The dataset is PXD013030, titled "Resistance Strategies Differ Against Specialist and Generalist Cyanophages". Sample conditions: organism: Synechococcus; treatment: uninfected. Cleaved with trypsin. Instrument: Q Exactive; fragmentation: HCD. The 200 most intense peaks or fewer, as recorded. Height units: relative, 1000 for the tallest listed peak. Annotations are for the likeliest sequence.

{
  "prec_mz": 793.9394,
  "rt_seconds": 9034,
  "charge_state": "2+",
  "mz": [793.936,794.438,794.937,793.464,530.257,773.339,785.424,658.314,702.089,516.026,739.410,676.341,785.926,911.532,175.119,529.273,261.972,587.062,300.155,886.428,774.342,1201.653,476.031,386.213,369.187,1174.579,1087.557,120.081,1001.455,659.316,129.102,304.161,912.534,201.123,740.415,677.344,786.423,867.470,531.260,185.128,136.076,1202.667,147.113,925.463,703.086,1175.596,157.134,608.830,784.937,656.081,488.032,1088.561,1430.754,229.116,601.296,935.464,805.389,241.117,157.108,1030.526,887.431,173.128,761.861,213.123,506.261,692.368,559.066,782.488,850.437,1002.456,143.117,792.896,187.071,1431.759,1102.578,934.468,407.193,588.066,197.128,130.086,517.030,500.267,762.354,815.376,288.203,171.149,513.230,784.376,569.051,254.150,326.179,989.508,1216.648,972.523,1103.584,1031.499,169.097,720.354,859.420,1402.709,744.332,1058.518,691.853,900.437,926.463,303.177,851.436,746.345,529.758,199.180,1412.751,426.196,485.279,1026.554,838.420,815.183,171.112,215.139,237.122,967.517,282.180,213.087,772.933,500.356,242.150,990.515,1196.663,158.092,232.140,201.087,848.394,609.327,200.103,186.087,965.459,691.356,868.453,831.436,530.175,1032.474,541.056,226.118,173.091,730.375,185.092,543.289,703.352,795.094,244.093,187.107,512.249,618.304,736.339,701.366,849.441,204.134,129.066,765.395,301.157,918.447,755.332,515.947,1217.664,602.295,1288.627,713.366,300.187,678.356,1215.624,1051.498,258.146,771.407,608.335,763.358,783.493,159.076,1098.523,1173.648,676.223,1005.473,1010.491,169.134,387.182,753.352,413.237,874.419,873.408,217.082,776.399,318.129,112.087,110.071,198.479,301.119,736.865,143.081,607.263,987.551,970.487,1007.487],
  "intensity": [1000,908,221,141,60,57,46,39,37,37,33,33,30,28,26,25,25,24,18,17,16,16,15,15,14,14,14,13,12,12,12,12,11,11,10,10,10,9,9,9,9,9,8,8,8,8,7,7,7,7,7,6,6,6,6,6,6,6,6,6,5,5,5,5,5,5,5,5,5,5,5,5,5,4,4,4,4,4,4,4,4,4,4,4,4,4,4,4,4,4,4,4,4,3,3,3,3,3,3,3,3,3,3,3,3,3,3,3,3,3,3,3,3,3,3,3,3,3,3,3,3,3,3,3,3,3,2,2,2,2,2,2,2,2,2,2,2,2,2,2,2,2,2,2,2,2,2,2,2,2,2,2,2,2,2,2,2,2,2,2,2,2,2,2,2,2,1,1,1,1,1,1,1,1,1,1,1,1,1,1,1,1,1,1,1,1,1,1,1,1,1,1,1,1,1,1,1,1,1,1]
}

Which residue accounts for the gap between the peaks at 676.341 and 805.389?
Gap 129.048: glutamate (E), residue mass 129.043.

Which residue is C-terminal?
The residue is arginine (R).

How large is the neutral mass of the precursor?
Neutral mass = 2 × (m/z − 1.00728) = 1585.864 Da.

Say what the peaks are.
793.936 [prec 2+]; 794.438 [prec 2+ M+1]; 794.937 [prec 2+ M+2]; 785.424 [prec-NH3 2+]; 676.341 [b6]; 785.926 [prec-NH3 2+ M+1]; 911.532 [y9]; 175.119 [y1]; 1201.653 [b11]; 386.213 [y4]; 369.187 [y4-NH3]; 912.534 [y9 M+1]; 677.344 [b6 M+1]; 786.423 [prec-NH3 2+ M+2]; 136.076 [imm Y]; 784.937 [prec-H2O 2+]; 1430.754 [y14]; 805.389 [b7]; 157.108 [y1-H2O]; 782.488 [y8]; 1431.759 [y14 M+1]; 1102.578 [b10]; 254.150 [int(VPG)]; 989.508 [b9]; 1103.584 [b10 M+1]; 1412.751 [b14]; 485.279 [y5]; 1026.554 [y10]; 990.515 [b9 M+1]; 1196.663 [y12]; 158.092 [y1-NH3]; 232.140 [y2]; 543.289 [b10-NH3 2+]; 678.356 [b13 2+]; 783.493 [y8 M+1]; 112.087 [imm R-NH3]

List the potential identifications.
RAYGIDEIALVPGGR
Confidence: 0.99
Likely co-fragmented peptide: ALDLSGYQPIPEAGR, 2+, precursor 793.91. Ions: 185.128 [b2]; 300.155 [b3]; 303.177 [y3]; 413.237 [b4]; 500.267 [b5]; 529.273 [y5]; 720.354 [b7]; 739.410 [y7]; 867.470 [y8]; 1030.526 [y9]; 1087.557 [y10]; 1174.579 [y11]